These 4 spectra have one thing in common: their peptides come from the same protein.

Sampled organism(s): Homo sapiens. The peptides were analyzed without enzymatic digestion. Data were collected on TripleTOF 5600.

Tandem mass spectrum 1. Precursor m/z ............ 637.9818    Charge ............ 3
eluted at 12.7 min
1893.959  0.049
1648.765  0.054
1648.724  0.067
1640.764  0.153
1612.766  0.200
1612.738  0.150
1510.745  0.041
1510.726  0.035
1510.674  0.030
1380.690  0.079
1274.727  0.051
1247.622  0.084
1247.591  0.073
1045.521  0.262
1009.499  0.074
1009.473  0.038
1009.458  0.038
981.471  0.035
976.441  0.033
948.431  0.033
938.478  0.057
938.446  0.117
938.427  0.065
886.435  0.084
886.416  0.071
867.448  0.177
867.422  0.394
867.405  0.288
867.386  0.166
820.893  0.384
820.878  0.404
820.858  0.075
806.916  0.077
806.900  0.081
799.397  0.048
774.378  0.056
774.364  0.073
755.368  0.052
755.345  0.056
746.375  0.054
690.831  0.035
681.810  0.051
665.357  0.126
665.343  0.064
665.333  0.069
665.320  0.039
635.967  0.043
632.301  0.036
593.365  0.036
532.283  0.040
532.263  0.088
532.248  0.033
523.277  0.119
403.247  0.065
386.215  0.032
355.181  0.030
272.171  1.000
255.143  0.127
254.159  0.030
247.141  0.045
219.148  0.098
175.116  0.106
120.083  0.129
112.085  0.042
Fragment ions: 175.116 [y1] | 272.171 [y2] | 532.248 [y4] | 1045.521 [y9] | 523.277 [y9^2] | 1247.591 [y11] | 681.810 [y12^2] | 755.345 [y13^2] | 247.141 [b2] | 403.247 [b3] | 665.343 [b5] | 867.405 [b7] | 938.446 [b8] | 1009.473 [b9] | 1380.690 [b12] | 690.831 [b12^2] | 1640.764 [b14] | 820.878 [b14^2] | 254.159 [y2-18] | 255.143 [y2-17] | 799.397 [y6-17] | 886.416 [y7-17] | 1648.765 [y14-17] | 386.215 [b3-17] | 219.148 [a2] | 981.471 [a9] | 1612.766 [a14] | 632.301 [precursor-17^3] | 112.085 [Imm-R-17] | 120.083 [Imm-F]
ID: FVRFDSDAASQRMEPR [99%]

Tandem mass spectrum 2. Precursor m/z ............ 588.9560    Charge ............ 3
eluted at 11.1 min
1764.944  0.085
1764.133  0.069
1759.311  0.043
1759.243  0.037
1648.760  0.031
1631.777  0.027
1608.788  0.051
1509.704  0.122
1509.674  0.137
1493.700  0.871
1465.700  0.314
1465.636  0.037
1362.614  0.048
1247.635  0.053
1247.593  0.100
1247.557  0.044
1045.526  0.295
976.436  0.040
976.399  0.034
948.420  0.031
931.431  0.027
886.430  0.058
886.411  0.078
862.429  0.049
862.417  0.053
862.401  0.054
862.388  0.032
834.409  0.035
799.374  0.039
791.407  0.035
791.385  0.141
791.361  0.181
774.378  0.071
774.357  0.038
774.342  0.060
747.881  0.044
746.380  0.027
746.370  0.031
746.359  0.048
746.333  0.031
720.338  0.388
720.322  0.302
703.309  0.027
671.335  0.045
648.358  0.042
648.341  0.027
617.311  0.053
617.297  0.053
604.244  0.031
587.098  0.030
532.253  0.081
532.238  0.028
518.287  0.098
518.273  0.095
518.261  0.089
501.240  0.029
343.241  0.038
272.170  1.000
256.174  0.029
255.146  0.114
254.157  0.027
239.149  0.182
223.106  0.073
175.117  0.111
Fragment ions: 175.117 [y1] | 272.170 [y2] | 532.253 [y4] | 1045.526 [y9] | 1247.593 [y11] | 1362.614 [y12] | 1509.674 [y13] | 256.174 [b2] | 518.273 [b4] | 720.338 [b6] | 791.361 [b7] | 862.401 [b8] | 617.297 [b11^2] | 1493.700 [b13] | 254.157 [y2-18] | 255.146 [y2-17] | 671.335 [y5-17] | 799.374 [y6-17] | 886.411 [y7-17] | 746.333 [y13-18^2] | 1648.760 [y14-17] | 239.149 [b2-17] | 501.240 [b4-17] | 703.309 [b6-17] | 774.342 [b7-17] | 931.431 [b9-18] | 834.409 [a8] | 1465.700 [a13]
ID: VRFDSDAASQRMEPR [99%]

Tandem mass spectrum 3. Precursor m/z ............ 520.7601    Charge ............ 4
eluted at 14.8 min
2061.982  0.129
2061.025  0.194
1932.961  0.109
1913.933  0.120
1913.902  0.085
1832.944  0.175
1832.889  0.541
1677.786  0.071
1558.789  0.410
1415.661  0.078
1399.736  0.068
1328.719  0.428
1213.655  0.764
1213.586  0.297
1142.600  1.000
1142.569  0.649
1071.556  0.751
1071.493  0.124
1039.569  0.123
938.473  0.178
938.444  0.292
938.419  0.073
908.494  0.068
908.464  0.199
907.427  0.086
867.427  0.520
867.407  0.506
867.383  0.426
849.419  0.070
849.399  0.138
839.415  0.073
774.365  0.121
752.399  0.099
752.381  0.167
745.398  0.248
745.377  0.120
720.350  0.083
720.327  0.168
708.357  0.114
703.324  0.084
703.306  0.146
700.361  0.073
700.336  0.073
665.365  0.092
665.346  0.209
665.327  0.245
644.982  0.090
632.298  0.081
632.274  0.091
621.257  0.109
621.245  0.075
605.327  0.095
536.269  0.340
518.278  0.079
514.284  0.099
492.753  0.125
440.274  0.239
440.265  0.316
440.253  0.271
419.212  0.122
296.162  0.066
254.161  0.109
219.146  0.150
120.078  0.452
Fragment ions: 440.265 [y4] | 700.336 [y6] | 492.753 [y8^2] | 1071.556 [y9] | 536.269 [y9^2] | 1142.569 [y10] | 1213.586 [y11] | 1415.661 [y13] | 708.357 [y13^2] | 1677.786 [y15] | 839.415 [y15^2] | 1932.961 [y17] | 644.982 [y17^3] | 665.346 [b5] | 752.381 [b6] | 867.407 [b7] | 938.444 [b8] | 908.464 [y16-18^2] | 849.399 [b7-18] | 219.146 [a2] | 419.212 [int. RFD] | 518.278 [int. VRFD] | 120.078 [Imm-F]
ID: FVRFDSDAASQRMEPRAP [99%]

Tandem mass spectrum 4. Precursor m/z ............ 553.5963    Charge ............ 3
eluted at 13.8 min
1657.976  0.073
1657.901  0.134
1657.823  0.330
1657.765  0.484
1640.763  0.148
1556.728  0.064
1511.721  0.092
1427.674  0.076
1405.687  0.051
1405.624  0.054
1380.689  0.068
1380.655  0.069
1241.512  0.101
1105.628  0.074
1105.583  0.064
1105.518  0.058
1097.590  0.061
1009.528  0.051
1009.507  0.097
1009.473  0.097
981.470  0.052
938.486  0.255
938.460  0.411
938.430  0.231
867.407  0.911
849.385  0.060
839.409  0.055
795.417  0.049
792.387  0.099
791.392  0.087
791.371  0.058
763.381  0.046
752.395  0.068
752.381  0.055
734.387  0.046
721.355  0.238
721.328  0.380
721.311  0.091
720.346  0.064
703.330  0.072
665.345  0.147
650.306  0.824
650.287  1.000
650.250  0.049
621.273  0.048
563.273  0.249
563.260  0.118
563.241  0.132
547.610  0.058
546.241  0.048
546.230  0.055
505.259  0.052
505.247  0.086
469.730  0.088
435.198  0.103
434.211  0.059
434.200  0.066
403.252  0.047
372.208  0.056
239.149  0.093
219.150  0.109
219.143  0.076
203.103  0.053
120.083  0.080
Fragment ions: 435.198 [y3] | 563.260 [y4] | 650.287 [y5] | 721.328 [y6] | 792.387 [y7] | 403.252 [b3] | 665.345 [b5] | 752.381 [b6] | 867.407 [b7] | 434.200 [b7^2] | 938.430 [b8] | 469.730 [b8^2] | 1009.473 [b9] | 505.247 [b9^2] | 1380.655 [b12] | 1511.721 [b13] | 546.230 [y4-17] | 703.330 [y6-18] | 734.387 [b6-18] | 849.385 [b7-18] | 219.150 [a2] | 839.409 [a7] | 981.470 [a9] | 120.083 [Imm-F]
ID: FVRFDSDAASQRME [99%]

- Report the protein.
  HLA class I histocompatibility antigen, A alpha chain (HLA-A, P04439).

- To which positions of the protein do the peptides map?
  FVRFDSDAASQRME (57-70), FVRFDSDAASQRMEPR (57-72), FVRFDSDAASQRMEPRAP (57-74), VRFDSDAASQRMEPR (58-72).

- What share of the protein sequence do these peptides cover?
  Of 365 residues, they cover 18 (5%).